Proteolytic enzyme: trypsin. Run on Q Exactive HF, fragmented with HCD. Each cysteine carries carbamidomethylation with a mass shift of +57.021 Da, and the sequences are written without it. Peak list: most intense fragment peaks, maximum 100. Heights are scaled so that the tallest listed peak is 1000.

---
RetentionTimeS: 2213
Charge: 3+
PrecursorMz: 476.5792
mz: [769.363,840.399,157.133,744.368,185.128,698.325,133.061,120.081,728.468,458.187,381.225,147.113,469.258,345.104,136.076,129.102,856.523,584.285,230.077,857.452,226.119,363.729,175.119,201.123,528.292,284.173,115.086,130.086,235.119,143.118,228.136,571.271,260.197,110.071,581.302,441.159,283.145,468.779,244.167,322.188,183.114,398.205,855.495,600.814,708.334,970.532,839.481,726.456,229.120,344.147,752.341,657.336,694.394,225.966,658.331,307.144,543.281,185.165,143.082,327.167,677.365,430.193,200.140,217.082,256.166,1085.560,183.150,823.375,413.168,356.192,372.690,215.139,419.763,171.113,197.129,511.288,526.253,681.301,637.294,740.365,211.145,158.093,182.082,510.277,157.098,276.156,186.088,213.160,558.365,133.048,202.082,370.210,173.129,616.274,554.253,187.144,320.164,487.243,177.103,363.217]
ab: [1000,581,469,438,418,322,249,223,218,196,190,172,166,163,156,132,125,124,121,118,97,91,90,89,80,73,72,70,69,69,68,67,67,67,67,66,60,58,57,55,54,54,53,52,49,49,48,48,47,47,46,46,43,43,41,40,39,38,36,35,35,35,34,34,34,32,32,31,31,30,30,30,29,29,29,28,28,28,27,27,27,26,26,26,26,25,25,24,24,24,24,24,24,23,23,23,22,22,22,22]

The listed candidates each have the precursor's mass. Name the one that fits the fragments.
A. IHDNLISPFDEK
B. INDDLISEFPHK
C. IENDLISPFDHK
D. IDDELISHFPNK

B, INDDLISEFPHK. Looking at matched b and y ions, we get 2 for A, 14 for B, 2 for C and 4 for D.

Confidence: 99%
Annotated peaks: 110.071 = imm H, 120.081 = imm F, 129.102 = y(1)-H2O, 130.086 = y(1)-NH3, 147.113 = y(1), 200.140 = a(2), 228.136 = b(2), 284.173 = y(2), 320.164 = y(5)-H2O 2+, 344.147 = internal-DDL, 345.104 = internal-NDD, 372.690 = y(6) 2+, 381.225 = y(3), 430.193 = a(4), 441.159 = b(4)-NH3, 458.187 = b(4), 528.292 = y(4), 543.281 = y(9) 2+, 554.253 = b(5)-NH3, 571.271 = b(5), 657.336 = y(5), 744.368 = y(6), 857.452 = y(7), 970.532 = y(8), 1085.560 = y(9)